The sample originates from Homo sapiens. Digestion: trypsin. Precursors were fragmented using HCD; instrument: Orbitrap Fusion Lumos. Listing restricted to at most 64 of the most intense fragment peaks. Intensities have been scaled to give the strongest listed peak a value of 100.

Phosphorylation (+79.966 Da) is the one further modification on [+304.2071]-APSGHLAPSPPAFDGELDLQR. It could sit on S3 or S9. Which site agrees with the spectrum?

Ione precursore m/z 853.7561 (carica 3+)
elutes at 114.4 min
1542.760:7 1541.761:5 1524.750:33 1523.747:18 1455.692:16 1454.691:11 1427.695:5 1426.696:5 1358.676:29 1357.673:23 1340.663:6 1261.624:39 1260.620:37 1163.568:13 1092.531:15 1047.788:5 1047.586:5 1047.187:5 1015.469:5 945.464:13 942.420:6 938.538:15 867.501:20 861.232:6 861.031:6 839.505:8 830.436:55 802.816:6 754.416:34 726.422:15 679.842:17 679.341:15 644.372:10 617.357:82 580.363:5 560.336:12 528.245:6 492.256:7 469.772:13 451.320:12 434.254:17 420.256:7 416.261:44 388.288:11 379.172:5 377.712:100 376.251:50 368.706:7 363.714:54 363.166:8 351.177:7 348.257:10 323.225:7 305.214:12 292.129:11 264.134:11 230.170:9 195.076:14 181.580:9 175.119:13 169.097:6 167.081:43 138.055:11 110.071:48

The modified residue is S9: [+304.2071]-APSGHLAPS[+79.9663]PPAFDGELDLQR. Looking at b5^2+ at 377.712, b4 at 617.357 and b5 at 754.416, the match is with S9, not with S3.

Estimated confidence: 99%
Labelled peaks: 175.12 y1, 416.26 y3, 644.37 y5, 830.44 y7, 945.46 y8, 1092.53 y9, 1163.57 y10, 1260.62 y11, 1357.67 y12, 679.34 y12^2+, 376.25 b1, 560.34 b3, 617.36 b4, 754.42 b5, 377.71 b5^2+, 867.50 b6, 434.25 b6^2+, 938.54 b7, 469.77 b7^2+, 1426.70 y13-H3PO4, 1523.75 y14-H3PO4, 368.71 b5-H2O^2+, 348.26 a1, 726.42 a5, 839.51 a6, 169.10 internal AP, 379.17 internal PSGH, 492.26 internal PSGHL, 528.25 internal PPAFD, 110.07 H immonium, 305.21 intact tag, 679.84 y12^2+ 13C, 1261.62 y11 13C, 1358.68 y12 13C, 1427.70 y13-H3PO4 13C, 1524.75 y14-H3PO4 13C